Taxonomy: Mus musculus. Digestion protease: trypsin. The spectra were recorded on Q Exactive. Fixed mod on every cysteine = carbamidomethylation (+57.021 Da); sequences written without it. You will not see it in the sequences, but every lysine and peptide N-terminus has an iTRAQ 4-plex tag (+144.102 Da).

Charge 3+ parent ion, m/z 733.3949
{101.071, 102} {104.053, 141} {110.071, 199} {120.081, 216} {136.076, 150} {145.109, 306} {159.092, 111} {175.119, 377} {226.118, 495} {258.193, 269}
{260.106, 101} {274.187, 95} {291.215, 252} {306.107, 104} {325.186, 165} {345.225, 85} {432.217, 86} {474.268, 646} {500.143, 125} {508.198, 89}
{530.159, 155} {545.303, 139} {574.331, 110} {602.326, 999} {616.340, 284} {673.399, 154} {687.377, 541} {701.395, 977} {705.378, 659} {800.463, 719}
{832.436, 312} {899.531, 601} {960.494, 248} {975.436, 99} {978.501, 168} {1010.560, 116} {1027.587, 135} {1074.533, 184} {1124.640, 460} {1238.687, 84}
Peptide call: LTDQVMQNPQVLAALQER, confident
Molecular formula: C91[13C]3H160N27[15N]O30S; Monoisotopic mass: 2197.1647 Da; Intensity explained: 78%; Bond coverage: 15 of 17; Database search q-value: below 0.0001; From protein: Nucleosome assembly protein 1-like 4 (Nap1l4, Q78ZA7); Protein positions: 27-44; Measured neutral mass: 2197.163 Da; Residues the ladder does not order: T2-D3, Q16-E17
Marked peaks: 101.071 = imm(Q) | 104.053 = imm(M) | 145.109 = whole tag | 175.119 = y1 | 226.118 = internal PQ | 258.193 = b1 | 260.106 = internal MQ | 325.186 = internal PQV | 432.217 = y3 | 474.268 = b3 | 545.303 = y4 | 574.331 = a4 | 602.326 = b4 | 616.340 = y5 | 673.399 = a5 | 687.377 = y6 | 701.395 = b5 | 800.463 = y7 | 832.436 = b6 | 899.531 = y8 | 960.494 = b7 | 1010.560 = y9-NH3 | 1027.587 = y9 | 1074.533 = b8 | 1124.640 = y10 | 1238.687 = y11